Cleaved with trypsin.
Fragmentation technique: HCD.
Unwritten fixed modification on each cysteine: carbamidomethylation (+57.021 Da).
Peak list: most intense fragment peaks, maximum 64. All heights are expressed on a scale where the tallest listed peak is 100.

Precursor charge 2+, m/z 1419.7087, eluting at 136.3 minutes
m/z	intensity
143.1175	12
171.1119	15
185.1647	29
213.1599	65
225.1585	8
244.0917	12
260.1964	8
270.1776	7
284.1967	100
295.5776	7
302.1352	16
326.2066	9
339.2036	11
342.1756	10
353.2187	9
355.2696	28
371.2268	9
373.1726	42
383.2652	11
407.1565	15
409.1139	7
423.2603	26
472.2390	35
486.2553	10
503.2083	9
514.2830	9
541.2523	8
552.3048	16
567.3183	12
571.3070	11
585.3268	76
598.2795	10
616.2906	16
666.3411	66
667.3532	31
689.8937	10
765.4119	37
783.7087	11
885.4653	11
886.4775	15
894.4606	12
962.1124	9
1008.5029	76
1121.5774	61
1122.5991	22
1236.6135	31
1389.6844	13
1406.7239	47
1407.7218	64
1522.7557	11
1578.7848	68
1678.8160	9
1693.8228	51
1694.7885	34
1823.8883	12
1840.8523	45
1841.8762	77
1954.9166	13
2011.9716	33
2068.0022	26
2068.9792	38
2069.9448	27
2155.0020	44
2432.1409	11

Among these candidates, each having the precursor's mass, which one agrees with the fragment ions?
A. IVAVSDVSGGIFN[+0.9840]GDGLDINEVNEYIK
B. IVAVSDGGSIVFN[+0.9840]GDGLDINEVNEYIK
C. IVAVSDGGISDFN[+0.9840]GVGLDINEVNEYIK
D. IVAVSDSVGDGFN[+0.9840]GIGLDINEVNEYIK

Candidate A: IVAVSDVSGGIFN[+0.9840]GDGLDINEVNEYIK. b and y ions with a match: 20 for A, 17 for B, 14 for C and 15 for D.

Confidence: 98%
Explained peaks: int(VA-CO) at 143.1175; int(VA) at 171.1119; a2 at 185.1647; b2 at 213.1599; int(NE) at 244.0917; y2 at 260.1964; b3 at 284.1967; int(VSD) at 302.1352; a4 at 355.2696; int(AVSD) at 373.1726; b4 at 383.2652; int(NEY) at 407.1565; y3 at 423.2603; y4 at 552.3048; b6-H2O at 567.3183; b6 at 585.3268; y5 at 666.3411; y6 at 765.4119; b10 at 885.4653; y7 at 894.4606; y8 at 1008.5029; y9 at 1121.5774; y10 at 1236.6135; y12-NH3 at 1389.6844; y12 at 1406.7239; y12 isotope at 1407.7218; y14 at 1578.7848; y15 at 1693.8228; y16 at 1840.8523; y19 at 2068.0022; y20 at 2155.0020